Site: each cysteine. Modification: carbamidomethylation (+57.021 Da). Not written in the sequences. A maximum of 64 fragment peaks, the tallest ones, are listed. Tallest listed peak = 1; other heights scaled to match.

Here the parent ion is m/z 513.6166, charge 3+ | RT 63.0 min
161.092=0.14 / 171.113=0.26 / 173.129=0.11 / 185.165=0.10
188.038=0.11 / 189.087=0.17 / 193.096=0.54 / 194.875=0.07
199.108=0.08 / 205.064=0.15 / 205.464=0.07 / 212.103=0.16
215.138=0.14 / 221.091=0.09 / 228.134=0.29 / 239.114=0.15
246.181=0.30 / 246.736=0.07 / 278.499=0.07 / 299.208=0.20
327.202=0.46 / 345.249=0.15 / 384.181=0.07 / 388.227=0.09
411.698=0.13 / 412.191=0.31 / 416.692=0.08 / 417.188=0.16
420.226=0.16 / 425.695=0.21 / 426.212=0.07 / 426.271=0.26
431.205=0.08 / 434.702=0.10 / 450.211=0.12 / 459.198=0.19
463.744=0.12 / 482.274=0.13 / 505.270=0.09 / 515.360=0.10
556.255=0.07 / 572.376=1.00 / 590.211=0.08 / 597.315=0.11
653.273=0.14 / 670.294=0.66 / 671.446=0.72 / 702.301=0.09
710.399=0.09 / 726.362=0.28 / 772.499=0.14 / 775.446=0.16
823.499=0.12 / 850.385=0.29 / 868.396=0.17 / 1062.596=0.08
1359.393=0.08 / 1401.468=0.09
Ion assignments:
int(AV)	171.113
y3 2+	173.129
a2	193.096
int(PT)	199.108
int(PN)	212.103
b2	221.091
int(VGA)	228.134
int(TH)	239.114
y2	246.181
int(VGAV)	327.202
y3	345.249
b7 2+	384.181
b8-H2O 2+	425.695
y9-H2O 2+	426.271
a4	431.205
b8 2+	434.702
int(THPN)	450.211
b4	459.198
y5	515.360
b5	556.255
y6	572.376
b6-NH3	653.273
b6	670.294
y7	671.446
y8	772.499
b8-H2O	850.385
b8	868.396
Best hit: GYTHPNPTVGAVVVK
Estimated confidence: secure, 99%
Formula: C70H111N19O20; Calculated monoisotopic mass: 1537.8253 Da; Error: +1.7 ppm; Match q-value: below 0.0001; Measured neutral mass: 1537.828 Da; Order not fixed by the main ion series: G1-Y2, T3-H4, A11-V12, V14-K15

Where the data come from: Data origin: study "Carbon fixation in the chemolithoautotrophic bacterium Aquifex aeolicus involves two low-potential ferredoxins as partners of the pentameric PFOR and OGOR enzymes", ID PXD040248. Sample origin: Aquifex aeolicus. The sample: strain: VF5; material: cells; medium: SME mineral medium with H2/CO2 and thiosulfate; time: late exponential phase; extract: soluble fraction. The sample was digested using trypsin. Peptides were fragmented with HCD and the spectra were recorded on Q Exactive.